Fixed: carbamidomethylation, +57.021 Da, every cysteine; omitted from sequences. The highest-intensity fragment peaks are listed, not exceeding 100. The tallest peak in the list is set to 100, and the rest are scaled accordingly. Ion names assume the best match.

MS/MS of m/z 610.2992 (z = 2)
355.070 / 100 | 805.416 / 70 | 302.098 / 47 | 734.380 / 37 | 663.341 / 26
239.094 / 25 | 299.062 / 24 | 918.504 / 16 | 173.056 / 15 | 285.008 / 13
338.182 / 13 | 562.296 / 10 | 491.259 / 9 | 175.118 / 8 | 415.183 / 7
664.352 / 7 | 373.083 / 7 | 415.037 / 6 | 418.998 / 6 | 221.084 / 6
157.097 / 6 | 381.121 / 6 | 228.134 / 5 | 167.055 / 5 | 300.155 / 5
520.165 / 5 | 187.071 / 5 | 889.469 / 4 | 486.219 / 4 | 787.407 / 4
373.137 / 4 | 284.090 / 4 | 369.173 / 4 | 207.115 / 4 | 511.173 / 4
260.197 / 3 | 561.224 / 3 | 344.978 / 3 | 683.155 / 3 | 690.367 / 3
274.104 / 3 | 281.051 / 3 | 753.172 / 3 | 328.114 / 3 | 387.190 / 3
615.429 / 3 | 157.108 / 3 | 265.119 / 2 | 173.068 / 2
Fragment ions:
157.11 y1-18
173.06 b2
175.12 y1
187.07 internal GE
274.10 a3
284.09 b3-18
300.16 internal GEI
302.10 b3
387.19 a4
415.18 b4
486.22 b5
491.26 y4
562.30 y5
663.34 y6
734.38 y7
787.41 y8-18
805.42 y8
918.50 y9
First choice: DGEIAATASTQR (0.99)
Molecular formula: C48H82N16O21 | Monoisotopic mass: 1218.5840 Da | Backbone bonds with an ion: 8 of 11 | Protein: Fructose-1,6-bisphosphate aldolase/phosphatase (fbp, O67659) | Protein positions: 209-220 | Taxon: Aquifex aeolicus | Order not shown by the fragments: D1-G2, S9-Q11

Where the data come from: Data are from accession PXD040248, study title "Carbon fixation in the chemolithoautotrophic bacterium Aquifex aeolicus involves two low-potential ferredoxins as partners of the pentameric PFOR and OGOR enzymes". Sampled organism(s): Aquifex aeolicus. The sample: strain: VF5; material: cells; medium: SME mineral medium with thiosulfate under H2/CO2; time: late exponential phase; extract: total protein extract (5% SDS), S-Trap digestion. Protein digestion was performed with trypsin. For these measurements the instrument was Q Exactive and fragmentation was done by HCD.